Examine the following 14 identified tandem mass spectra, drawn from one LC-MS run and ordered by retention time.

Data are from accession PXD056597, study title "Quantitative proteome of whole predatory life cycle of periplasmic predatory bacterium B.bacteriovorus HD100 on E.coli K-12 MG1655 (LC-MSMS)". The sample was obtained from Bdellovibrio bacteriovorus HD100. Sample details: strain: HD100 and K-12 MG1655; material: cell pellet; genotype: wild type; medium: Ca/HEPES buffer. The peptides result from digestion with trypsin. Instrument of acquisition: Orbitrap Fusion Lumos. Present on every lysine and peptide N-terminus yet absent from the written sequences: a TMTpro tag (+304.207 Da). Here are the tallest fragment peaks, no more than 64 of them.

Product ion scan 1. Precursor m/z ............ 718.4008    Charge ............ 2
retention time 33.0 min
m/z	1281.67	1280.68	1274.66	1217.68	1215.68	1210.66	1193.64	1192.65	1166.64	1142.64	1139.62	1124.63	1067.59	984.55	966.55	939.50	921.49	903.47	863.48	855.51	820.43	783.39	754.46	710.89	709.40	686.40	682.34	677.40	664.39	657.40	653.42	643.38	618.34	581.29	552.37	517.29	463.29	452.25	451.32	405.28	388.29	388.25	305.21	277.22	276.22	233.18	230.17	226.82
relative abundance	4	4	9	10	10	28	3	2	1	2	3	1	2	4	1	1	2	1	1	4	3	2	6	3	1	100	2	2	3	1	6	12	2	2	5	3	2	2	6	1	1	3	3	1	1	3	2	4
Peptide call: M(+15.99)ETTTTK
Confidence in the match: 90%
Assigned peaks: 305.21 -> intact tag, 451.32 -> y1, 452.25 -> b1, 517.29 -> b2-CH4SO, 552.37 -> y2, 581.29 -> b2, 618.34 -> b3-CH4SO, 653.42 -> y3, 682.34 -> b3, 686.40 -> prec-CH4SO²⁺, 709.40 -> prec-H2O²⁺, 754.46 -> y4, 783.39 -> b4, 820.43 -> b5-CH4SO, 855.51 -> y5, 921.49 -> b6-CH4SO, 966.55 -> y6-H2O, 984.55 -> y6

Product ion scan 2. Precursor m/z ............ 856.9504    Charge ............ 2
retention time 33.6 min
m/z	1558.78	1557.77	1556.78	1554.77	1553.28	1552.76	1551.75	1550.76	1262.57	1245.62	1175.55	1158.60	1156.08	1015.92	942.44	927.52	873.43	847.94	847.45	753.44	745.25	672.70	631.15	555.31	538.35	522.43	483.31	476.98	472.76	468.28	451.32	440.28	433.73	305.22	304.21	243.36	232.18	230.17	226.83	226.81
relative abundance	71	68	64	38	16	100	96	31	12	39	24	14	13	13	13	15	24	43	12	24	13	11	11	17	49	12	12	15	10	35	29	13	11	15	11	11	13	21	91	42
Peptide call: YSSSGSSSQSK
Confidence in the match: 99%
Assigned peaks: 305.22 -> intact tag, 440.28 -> a1, 451.32 -> y1, 468.28 -> b1, 538.35 -> y2, 555.31 -> b2, 753.44 -> y4, 847.94 -> prec-H2O²⁺, 873.43 -> b6, 942.44 -> b7-H2O, 1158.60 -> y9, 1175.55 -> b9, 1245.62 -> y10

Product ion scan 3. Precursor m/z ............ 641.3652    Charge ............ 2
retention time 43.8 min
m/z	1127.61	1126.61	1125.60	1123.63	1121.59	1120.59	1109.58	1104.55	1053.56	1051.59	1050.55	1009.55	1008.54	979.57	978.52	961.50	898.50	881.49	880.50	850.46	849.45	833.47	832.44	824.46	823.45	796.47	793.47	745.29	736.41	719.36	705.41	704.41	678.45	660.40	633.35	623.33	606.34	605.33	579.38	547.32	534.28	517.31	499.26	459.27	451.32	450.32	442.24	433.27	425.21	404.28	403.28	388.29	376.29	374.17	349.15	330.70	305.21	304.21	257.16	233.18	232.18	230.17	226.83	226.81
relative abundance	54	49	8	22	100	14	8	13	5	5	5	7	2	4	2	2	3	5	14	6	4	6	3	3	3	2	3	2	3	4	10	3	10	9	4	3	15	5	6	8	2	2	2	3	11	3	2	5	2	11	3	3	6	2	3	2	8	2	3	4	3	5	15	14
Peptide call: QNLYGQVR
Confidence in the match: 90%
Assigned peaks: 257.16 -> y2-NH3, 305.21 -> intact tag, 433.27 -> b1, 442.24 -> y4-NH3, 459.27 -> y4, 547.32 -> b2, 660.40 -> b3, 823.45 -> b4, 824.46 -> b4+i, 832.44 -> y7-NH3, 849.45 -> y7, 1008.54 -> b6

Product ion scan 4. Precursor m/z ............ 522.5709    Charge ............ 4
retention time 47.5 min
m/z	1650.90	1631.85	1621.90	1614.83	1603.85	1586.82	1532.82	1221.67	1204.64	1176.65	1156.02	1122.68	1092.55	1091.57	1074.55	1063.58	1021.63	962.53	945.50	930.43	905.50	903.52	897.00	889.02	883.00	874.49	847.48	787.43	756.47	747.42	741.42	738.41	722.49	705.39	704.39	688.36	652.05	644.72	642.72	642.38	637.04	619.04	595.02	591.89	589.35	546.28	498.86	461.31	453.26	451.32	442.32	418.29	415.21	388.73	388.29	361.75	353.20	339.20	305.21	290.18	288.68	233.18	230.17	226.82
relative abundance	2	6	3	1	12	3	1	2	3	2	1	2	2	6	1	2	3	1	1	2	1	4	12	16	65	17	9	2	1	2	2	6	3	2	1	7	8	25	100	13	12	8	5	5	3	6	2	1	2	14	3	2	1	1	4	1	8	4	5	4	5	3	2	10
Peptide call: RDEVTGELKK
Confidence in the match: 99%
Assigned peaks: 288.68 -> b2²⁺, 305.21 -> intact tag, 353.20 -> b3²⁺, 442.32 -> y2²⁺, 451.32 -> y1, 453.26 -> b5²⁺, 498.86 -> y3²⁺, 546.28 -> b7²⁺, 591.89 -> y5²⁺, 688.36 -> b3-NH3, 705.39 -> b3, 756.47 -> y8²⁺, 787.43 -> b4-NH3, 905.50 -> b5, 945.50 -> b6-NH3, 962.53 -> b6, 1063.58 -> a7, 1074.55 -> b7-NH3, 1091.57 -> b7, 1204.64 -> b8

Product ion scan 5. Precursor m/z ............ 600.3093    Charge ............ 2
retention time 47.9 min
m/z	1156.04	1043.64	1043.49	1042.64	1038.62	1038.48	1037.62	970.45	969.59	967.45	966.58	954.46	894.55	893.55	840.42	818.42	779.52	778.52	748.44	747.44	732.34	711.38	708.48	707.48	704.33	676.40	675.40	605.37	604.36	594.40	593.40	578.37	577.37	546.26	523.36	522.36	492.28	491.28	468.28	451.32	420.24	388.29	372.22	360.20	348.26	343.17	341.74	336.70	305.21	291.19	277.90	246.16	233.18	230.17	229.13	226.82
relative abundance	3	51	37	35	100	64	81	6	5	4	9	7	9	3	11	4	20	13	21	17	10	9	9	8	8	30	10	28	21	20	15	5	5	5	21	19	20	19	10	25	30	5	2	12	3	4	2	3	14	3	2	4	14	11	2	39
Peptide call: YWGENAR
Confidence in the match: 90%
Assigned peaks: 229.13 -> y2-NH3, 246.16 -> y2, 305.21 -> intact tag, 343.17 -> y3-NH3, 360.20 -> y3, 468.28 -> b1, 546.26 -> y5, 711.38 -> b3, 732.34 -> y6, 840.42 -> b4, 954.46 -> b5

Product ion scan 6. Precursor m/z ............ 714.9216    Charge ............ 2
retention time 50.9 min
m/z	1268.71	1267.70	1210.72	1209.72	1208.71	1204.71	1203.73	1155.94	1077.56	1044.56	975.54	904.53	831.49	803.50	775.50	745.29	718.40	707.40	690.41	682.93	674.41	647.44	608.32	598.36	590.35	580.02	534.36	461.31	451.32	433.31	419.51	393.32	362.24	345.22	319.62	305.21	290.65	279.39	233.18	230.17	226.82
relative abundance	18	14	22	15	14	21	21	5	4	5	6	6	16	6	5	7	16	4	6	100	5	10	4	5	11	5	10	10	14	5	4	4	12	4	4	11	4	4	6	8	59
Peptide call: GVEQLM(+15.99)K
Confidence in the match: 99%
Assigned peaks: 305.21 -> intact tag, 362.24 -> b1, 433.31 -> a2, 451.32 -> y1, 461.31 -> b2, 534.36 -> y2-CH4SO, 590.35 -> b3, 598.36 -> y2, 647.44 -> y3-CH4SO, 682.93 -> prec-CH4SO²⁺, 690.41 -> a4, 718.40 -> b4, 775.50 -> y4-CH4SO, 803.50 -> a5, 831.49 -> b5

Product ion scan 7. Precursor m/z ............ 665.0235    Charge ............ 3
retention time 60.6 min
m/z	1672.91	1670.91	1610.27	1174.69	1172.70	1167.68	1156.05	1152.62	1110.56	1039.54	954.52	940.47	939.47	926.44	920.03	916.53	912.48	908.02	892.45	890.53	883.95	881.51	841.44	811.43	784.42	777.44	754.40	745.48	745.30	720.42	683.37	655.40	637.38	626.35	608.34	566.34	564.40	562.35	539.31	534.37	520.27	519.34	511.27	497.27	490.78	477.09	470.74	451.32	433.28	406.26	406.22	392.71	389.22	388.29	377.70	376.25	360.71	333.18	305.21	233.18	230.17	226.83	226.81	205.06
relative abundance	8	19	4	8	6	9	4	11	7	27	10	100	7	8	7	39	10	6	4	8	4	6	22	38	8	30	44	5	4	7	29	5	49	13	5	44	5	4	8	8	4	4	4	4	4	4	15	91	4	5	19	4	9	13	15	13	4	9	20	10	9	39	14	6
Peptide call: AYSGAGEVLGM(+15.99)ADK
Confidence in the match: 99%
Assigned peaks: 205.06 -> int GM(+15.99), 305.21 -> intact tag, 360.71 -> y4-CH4SO²⁺, 376.25 -> b1, 392.71 -> y4²⁺, 451.32 -> y1, 539.31 -> b2, 566.34 -> y2, 608.34 -> b3-H2O, 626.35 -> b3, 637.38 -> y3, 683.37 -> b4, 720.42 -> y4-CH4SO, 754.40 -> b5, 777.44 -> y5-CH4SO, 784.42 -> y4, 811.43 -> b6, 841.44 -> y5, 890.53 -> y6-CH4SO, 912.48 -> a7, 940.47 -> b7, 954.52 -> y6, 1039.54 -> b8, 1152.62 -> b9

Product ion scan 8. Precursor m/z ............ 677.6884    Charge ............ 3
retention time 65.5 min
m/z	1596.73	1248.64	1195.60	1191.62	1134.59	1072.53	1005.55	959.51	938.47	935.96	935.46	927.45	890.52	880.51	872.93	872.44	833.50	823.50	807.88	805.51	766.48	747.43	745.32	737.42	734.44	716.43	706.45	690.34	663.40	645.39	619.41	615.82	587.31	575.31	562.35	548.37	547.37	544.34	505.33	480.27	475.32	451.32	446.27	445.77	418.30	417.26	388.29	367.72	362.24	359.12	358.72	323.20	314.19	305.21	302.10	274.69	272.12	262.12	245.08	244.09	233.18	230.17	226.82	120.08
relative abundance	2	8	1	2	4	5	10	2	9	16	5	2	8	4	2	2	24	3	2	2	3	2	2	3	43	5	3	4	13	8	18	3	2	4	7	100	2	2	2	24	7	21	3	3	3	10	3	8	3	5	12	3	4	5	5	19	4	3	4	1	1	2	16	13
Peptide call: ISMTYGDLRDESALR
Confidence in the match: 90%
Assigned peaks: 305.21 -> intact tag, 418.30 -> b1, 446.27 -> y4, 480.27 -> y8²⁺, 505.33 -> b2, 575.31 -> y5, 690.34 -> y6, 737.42 -> b4, 872.44 -> b13²⁺, 872.93 -> b13²⁺+i, 1072.53 -> b7, 1596.73 -> y14-NH3

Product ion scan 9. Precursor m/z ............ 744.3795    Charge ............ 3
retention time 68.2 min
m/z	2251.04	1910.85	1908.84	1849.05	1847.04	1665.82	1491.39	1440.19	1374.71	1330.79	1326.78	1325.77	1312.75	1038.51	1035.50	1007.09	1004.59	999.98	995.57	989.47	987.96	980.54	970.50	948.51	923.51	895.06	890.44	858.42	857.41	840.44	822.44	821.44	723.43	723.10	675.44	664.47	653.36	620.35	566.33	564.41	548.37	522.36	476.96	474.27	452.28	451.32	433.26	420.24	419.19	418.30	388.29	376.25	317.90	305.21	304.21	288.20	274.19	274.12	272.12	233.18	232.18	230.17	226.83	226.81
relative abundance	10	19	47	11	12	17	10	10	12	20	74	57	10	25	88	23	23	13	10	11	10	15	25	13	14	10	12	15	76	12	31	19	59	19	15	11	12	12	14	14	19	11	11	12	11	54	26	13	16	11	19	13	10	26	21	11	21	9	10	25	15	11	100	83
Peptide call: FNYEMYVDEEKR
Confidence in the match: 90%
Assigned peaks: 304.21 -> y2²⁺, 305.21 -> intact tag, 433.26 -> y4²⁺, 452.28 -> b1, 566.33 -> b2, 858.42 -> b4, 890.44 -> y11²⁺, 980.54 -> y5, 989.47 -> b5, 1665.82 -> y10

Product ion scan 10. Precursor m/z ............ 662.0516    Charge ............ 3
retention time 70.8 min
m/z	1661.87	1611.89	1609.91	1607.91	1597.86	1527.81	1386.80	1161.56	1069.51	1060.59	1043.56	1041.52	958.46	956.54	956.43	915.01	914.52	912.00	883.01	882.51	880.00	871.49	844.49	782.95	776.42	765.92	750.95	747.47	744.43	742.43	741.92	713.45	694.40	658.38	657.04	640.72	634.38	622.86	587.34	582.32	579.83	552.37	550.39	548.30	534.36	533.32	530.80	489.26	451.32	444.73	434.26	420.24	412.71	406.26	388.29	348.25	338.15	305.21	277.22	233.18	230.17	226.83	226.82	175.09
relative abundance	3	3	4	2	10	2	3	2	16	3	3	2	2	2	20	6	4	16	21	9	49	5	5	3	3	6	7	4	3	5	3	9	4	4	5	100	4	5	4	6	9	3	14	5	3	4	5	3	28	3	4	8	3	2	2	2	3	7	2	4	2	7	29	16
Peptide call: DIIREELAAAM(+15.99)K
Confidence in the match: 90%
Assigned peaks: 305.21 -> intact tag, 420.24 -> b1, 451.32 -> y1, 530.80 -> b6²⁺, 533.32 -> b2, 534.36 -> y2-CH4SO, 587.34 -> b7²⁺, 622.86 -> b8²⁺, 640.72 -> prec-CH4SO³⁺, 658.38 -> b9²⁺, 747.47 -> y5-CH4SO, 750.95 -> y11-CH4SO²⁺, 782.95 -> y11²⁺, 914.52 -> b5-NH3, 1043.56 -> b6-NH3, 1060.59 -> b6, 1386.80 -> b10

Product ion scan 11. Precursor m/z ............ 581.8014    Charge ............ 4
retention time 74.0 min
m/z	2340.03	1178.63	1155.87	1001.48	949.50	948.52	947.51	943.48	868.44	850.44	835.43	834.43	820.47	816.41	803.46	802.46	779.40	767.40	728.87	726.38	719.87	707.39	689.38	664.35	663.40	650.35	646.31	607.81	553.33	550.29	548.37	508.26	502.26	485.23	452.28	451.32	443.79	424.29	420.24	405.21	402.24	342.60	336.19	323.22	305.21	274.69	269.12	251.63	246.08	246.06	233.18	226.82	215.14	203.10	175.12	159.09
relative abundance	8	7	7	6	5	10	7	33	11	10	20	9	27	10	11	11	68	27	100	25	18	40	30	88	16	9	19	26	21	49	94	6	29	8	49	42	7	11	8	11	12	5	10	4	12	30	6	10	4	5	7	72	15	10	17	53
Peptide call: FEWTEIDRPSLGSPTER
Confidence in the match: 99%
Assigned peaks: 159.09 -> Imm-W, 175.12 -> y1, 251.63 -> y4²⁺, 305.21 -> intact tag, 405.21 -> y3, 424.29 -> a1, 452.28 -> b1, 485.23 -> y4-NH3, 502.26 -> y4, 550.29 -> y10²⁺, 553.33 -> a2, 607.81 -> y11²⁺, 646.31 -> y6, 664.35 -> y12²⁺, 719.87 -> y13-H2O²⁺, 728.87 -> y13²⁺, 767.40 -> b3, 779.40 -> y14²⁺, 850.44 -> b4-H2O, 868.44 -> b4, 943.48 -> y9

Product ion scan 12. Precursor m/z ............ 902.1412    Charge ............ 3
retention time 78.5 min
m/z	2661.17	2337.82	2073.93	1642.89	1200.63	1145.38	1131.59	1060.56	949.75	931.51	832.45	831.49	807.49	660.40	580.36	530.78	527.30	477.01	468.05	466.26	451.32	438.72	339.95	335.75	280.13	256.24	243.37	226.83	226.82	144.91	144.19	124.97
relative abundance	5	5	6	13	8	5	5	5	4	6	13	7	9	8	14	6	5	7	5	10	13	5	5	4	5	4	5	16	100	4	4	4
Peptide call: NIQGDVEASLFSGQM(+15.99)NIEK
Confidence in the match: 90%
Assigned peaks: 451.32 -> y1, 580.36 -> y2, 660.40 -> b3, 807.49 -> y4, 832.45 -> b5, 931.51 -> b6, 1060.56 -> b7, 1131.59 -> b8

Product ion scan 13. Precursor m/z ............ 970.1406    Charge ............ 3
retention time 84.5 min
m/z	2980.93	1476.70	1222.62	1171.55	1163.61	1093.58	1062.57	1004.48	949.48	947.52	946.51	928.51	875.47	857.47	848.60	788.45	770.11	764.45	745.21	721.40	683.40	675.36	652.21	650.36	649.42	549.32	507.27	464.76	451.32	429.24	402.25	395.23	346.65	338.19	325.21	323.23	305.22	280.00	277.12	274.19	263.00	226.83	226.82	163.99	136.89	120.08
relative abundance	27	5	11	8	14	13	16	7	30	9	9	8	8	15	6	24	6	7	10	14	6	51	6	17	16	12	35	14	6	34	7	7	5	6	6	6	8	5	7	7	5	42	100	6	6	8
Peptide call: SDPALSAFEFDNM(+15.99)TINNATFQVR
Confidence in the match: 99%
Assigned peaks: 120.08 -> Imm-F, 274.19 -> y2, 277.12 -> int FE, 305.22 -> intact tag, 402.25 -> y3, 507.27 -> b2, 549.32 -> y4, 650.36 -> y5, 675.36 -> b4, 721.40 -> y6, 788.45 -> b5, 857.47 -> b6-H2O, 875.47 -> b6, 928.51 -> b7-H2O, 946.51 -> b7, 947.52 -> b7+i, 949.48 -> y8, 1062.57 -> y9, 1093.58 -> b8, 1163.61 -> y10, 1222.62 -> b9

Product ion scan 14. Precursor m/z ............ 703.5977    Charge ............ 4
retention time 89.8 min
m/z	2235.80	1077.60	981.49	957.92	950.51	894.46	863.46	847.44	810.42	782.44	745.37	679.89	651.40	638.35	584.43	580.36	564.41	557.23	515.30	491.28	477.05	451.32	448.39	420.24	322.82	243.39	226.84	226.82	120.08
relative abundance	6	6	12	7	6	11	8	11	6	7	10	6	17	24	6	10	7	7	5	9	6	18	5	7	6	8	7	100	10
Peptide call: DAFGQASPEMAQFVDMMAEK
Confidence in the match: 90%
Assigned peaks: 120.08 -> Imm-F, 420.24 -> b1, 451.32 -> y1, 491.28 -> b2, 580.36 -> y2, 638.35 -> b3, 651.40 -> y3, 782.44 -> y4, 894.46 -> b6, 981.49 -> b7